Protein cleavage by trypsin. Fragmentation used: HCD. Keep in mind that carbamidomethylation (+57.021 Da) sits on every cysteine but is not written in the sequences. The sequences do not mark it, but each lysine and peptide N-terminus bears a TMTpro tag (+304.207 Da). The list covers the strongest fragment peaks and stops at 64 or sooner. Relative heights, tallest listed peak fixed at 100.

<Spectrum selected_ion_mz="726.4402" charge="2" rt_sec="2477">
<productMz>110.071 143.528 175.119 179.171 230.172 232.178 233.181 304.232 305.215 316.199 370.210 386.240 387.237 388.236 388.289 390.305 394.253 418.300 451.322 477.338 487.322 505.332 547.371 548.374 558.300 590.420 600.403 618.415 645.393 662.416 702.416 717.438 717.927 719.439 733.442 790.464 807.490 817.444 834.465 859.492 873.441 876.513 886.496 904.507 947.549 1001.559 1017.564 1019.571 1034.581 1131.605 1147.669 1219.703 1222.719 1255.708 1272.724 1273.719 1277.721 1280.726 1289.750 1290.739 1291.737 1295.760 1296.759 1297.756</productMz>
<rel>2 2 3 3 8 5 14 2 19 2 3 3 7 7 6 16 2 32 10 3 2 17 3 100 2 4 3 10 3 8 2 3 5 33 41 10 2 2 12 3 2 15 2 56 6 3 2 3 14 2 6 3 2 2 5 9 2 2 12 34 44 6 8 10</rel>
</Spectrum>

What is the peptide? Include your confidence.
LSLDGNPK
How sure: 99%

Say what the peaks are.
{"305.215": "whole tag", "390.305": "a1", "418.300": "b1", "451.322": "y1", "477.338": "a2", "487.322": "b2-H2O", "505.332": "b2", "548.374": "y2", "590.420": "a3", "600.403": "b3-H2O", "618.415": "b3", "645.393": "y3-NH3", "662.416": "y3", "702.416": "y4-NH3", "717.438": "p-H2O 2+", "717.927": "p-NH3 2+", "719.439": "y4", "733.442": "b4", "790.464": "b5", "817.444": "y5-NH3", "834.465": "y5", "876.513": "a6", "886.496": "b6-H2O", "904.507": "b6", "947.549": "y6", "1001.559": "b7", "1017.564": "y7-NH3", "1034.581": "y7"}

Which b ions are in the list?
b1, b2, b3, b4, b5, b6 and b7.